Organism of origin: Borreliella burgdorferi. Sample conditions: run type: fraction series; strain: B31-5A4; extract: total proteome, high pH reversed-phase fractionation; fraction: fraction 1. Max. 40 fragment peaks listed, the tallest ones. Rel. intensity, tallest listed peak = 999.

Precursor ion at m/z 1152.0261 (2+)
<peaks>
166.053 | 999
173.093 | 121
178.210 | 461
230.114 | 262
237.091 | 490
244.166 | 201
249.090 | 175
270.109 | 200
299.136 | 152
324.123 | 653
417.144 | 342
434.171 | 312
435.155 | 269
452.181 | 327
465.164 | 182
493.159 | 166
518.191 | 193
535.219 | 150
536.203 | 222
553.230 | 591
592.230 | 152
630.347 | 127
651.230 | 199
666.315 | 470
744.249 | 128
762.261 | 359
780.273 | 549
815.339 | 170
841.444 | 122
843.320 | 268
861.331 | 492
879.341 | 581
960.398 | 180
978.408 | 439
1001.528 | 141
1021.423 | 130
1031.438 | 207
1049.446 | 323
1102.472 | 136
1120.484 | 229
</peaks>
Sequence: DATM(ox)TDEVVAATTNSILTQSAM(ox) selected as M+1
Estimated confidence: 90%
Modifications: oxidation on M4 and oxidation on M22
Calculated mass: 2301.0352 Da
Share of listed intensity explained: 84%
Bonds covered: 14 of 21
Stretches of unproven order: D1-M4, T12-I16
Fragment assignments: 166.05: y1; 173.09: y2-CH4SO; 230.11: int TQ; 237.09: y2; 249.09: int TM(ox); 270.11: b3-H2O; 324.12: y3; 417.14: b4-H2O; 434.17: y4-H2O; 435.16: b4; 452.18: y4; 465.16: int TM(ox)TD; 493.16: int M(ox)TDE; 518.19: b5-H2O; 535.22: y5-H2O; 536.20: b5; 553.23: y5; 651.23: b6; 666.32: y6; 762.26: b7-H2O; 780.27: b7; 815.34: b8-CH4SO; 861.33: b8-H2O; 879.34: b8; 960.40: b9-H2O; 978.41: b9; 1031.44: b10-H2O; 1049.45: b10; 1102.47: b11-H2O; 1120.48: b11